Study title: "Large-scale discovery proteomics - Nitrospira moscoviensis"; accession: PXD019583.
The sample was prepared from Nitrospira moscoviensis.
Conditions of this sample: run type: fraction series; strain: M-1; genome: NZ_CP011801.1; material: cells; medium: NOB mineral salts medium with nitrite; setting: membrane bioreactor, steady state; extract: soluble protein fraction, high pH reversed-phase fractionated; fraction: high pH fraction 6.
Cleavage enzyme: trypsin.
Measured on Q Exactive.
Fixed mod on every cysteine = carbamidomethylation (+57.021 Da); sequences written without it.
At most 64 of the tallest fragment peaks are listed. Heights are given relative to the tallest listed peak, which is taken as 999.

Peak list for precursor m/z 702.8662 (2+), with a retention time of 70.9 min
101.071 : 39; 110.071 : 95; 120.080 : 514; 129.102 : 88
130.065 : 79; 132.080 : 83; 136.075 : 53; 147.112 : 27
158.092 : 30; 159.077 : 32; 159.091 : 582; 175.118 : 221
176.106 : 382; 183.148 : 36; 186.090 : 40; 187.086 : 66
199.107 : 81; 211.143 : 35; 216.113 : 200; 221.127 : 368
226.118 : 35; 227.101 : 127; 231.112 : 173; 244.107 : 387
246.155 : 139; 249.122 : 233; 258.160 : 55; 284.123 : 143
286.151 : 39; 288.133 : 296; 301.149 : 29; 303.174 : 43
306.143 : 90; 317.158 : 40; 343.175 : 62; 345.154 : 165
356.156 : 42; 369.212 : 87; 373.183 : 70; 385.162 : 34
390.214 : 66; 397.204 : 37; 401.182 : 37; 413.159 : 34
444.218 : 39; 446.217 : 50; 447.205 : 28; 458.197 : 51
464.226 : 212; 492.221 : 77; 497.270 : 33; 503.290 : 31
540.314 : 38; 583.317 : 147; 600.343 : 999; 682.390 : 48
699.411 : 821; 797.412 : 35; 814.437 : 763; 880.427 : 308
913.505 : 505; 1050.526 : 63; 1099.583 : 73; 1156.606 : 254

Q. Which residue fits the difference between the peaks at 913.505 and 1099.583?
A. A gap of 186.078 fits tryptophan (W), residue mass 186.079.

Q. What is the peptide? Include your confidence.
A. FTGWVDVPLSQR [0.99]

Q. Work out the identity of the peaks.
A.
ion	m/z
imm Q	101.071
imm F	120.080
y1-NH3	158.092
internal-TG	159.077
imm W	159.091
y1	175.118
internal-PL-CO	183.148
internal-PL	211.143
internal-GW-CO	216.113
a2	221.127
b2-H2O	231.112
internal-GW	244.107
b2	249.122
y2-NH3	286.151
b3-H2O	288.133
y2	303.174
b3	306.143
internal-GWV	343.175
internal-TGW	345.154
y3-NH3	373.183
internal-WVD	401.182
internal-GWVD	458.197
a4	464.226
b4	492.221
y4	503.290
y5-NH3	583.317
y5	600.343
y6-NH3	682.390
y6	699.411
y7-NH3	797.412
y7	814.437
y8	913.505
y9	1099.583
y10	1156.606

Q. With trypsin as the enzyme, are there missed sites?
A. No.

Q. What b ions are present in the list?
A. b2, b3 and b4.